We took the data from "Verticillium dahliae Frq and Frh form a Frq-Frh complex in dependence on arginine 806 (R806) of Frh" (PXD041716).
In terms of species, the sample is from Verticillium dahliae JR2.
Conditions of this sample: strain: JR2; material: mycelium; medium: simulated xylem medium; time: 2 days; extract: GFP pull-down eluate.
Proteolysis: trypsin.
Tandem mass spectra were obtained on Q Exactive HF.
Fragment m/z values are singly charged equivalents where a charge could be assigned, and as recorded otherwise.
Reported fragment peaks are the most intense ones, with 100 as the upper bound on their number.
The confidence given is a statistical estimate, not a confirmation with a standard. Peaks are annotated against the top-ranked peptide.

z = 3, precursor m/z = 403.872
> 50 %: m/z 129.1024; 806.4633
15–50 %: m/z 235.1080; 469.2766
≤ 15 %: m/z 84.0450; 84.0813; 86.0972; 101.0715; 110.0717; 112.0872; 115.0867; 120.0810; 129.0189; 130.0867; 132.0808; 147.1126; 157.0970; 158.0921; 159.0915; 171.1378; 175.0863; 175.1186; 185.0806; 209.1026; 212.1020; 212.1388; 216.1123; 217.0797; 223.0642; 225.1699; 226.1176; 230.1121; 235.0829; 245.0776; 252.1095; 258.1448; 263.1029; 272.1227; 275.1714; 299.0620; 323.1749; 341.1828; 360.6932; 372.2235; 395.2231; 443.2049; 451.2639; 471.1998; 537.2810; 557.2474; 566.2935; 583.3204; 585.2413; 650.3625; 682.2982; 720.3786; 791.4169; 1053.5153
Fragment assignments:
| m/z | ion |
|---|---|
| 147.1126 | y1 +K |
| 275.1714 | y2 +Q |
| 372.2235 | y3 +P |
| 469.2766 | y4 +P |
| 583.3204 | y5 +N |
| 720.3786 | y6 +H |
| 360.6932 | y6^2 |
| 791.4169 | y7 +A |
| 1053.5153 | y9 +DF |
| 157.0970 | b2 +GV |
| 272.1227 | b3 +D |
| 130.0867 | y1-NH3 |
| 258.1448 | y2-NH3 |
| 451.2639 | y4-H2O |
| 566.2935 | y5-NH3 |
| 129.1024 | a2 |
| 209.1026 | int(AH) |
| 212.1020 | int(NP) |
| 226.1176 | int(PQ) |
| 235.1080 | int(DF-CO) |
| 252.1095 | int(HN) |
| 263.1029 | int(DF) |
| 471.1998 | int(DFAH) |
| 84.0450 | imm. Q-NH3 |
| 84.0813 | imm. K-NH3 |
| 101.0715 | imm. Q |
| 110.0717 | imm. H |
| 120.0810 | imm. F |
Assignment: GVDFAHNPPQK [99%]
Modifications: none | Chemical formula: C54H80N16O16 | Calculated monoisotopic mass: 1208.5938 Da | Intensity explained: 67%